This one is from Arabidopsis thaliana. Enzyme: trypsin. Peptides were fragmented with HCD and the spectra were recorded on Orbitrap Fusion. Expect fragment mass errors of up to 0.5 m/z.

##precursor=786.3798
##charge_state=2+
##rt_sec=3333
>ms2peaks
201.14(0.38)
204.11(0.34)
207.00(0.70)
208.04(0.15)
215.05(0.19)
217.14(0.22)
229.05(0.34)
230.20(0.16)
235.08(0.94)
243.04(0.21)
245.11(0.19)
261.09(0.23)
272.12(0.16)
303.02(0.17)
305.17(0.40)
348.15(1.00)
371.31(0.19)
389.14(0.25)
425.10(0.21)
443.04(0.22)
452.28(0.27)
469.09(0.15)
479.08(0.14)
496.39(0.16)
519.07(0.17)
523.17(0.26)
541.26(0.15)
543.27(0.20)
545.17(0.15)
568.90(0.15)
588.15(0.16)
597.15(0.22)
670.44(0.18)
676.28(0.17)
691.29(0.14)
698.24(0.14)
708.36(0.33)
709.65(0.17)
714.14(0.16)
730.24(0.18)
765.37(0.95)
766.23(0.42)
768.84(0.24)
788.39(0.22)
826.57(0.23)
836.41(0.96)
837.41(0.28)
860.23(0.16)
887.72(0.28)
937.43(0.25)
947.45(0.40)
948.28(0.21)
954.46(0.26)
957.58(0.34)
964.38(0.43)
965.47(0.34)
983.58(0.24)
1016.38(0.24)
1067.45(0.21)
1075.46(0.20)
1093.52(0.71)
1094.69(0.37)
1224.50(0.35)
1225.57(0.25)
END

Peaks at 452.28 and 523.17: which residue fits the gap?
The gap comes to 70.89. The residue that fits is alanine (A), residue mass 71.04.

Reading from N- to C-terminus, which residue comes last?
Lysine (K)

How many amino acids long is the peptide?
A total of 15 residues.

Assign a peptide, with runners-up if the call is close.
SFLMEQAGGQAFTGK [99%]

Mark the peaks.
204.11 is y2, 207.00 is a2, 217.14 is b2-H2O, 235.08 is b2, 305.17 is y3, 348.15 is b3, 452.28 is y4, 479.08 is b4, 523.17 is y5, 691.29 is y7-NH3, 708.36 is y7, 765.37 is y8, 766.23 is y8 13C, 836.41 is y9, 837.41 is y9 13C, 947.45 is y10-NH3, 948.28 is y10-NH3 13C, 964.38 is y10, 965.47 is y10 13C, 1075.46 is y11-H2O, 1093.52 is y11, 1094.69 is y11 13C, 1224.50 is y12, 1225.57 is y12 13C

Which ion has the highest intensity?
m/z 348.15, ion b3, the first 3 residues (SFL), charge 1+.

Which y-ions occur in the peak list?
y2, y3, y4, y5, y7, y8, y9, y10, y11 and y12.